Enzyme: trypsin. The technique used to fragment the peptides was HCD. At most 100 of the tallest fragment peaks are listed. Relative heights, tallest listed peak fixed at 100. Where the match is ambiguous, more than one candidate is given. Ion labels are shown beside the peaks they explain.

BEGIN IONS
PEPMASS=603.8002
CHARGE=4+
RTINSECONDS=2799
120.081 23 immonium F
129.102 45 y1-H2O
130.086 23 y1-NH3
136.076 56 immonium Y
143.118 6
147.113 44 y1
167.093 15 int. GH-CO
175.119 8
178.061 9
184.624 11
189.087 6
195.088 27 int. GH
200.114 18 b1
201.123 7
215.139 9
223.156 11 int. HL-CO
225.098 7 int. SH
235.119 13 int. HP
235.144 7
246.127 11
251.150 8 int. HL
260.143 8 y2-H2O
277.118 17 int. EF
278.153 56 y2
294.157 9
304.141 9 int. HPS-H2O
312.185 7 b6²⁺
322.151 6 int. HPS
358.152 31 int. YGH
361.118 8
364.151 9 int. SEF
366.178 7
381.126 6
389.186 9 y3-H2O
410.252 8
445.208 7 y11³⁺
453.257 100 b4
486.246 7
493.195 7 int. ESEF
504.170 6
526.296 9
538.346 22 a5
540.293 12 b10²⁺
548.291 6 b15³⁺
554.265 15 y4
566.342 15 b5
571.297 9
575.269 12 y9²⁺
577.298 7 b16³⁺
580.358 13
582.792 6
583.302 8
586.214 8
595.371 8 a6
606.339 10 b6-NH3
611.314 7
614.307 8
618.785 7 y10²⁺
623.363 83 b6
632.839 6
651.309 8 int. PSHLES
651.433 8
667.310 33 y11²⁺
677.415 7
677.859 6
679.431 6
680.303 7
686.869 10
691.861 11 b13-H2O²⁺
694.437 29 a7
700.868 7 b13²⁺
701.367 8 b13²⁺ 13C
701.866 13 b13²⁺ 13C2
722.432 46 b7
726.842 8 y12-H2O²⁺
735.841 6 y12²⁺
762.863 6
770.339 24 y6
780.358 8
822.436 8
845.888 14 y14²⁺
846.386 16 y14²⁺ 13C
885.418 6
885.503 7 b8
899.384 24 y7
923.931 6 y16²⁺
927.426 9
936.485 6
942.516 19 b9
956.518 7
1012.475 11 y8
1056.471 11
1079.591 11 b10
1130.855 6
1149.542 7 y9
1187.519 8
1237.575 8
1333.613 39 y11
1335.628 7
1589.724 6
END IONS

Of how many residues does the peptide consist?
Its length is 21 residues.

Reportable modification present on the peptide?
Yes. Modification(s): carbamylation on the N-terminus.

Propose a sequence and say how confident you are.
1. (+43.01)-RPVGIGVYGHPSHLESEFEMK	0.99

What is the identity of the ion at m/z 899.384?
That peak, m/z 899.384, is y7: the last 7 residues (ESEFEMK), charge 1+.

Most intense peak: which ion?
Assignment for m/z 453.257: b4, i.e. the first 4 residues (RPVG), charge 1+.

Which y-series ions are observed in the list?
y1, y2, y4, y6, y7, y8, y9, y10, y11, y12, y14 and y16.

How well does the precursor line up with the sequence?
The m/z should be 603.7996 in theory, so the error is +1.0 ppm.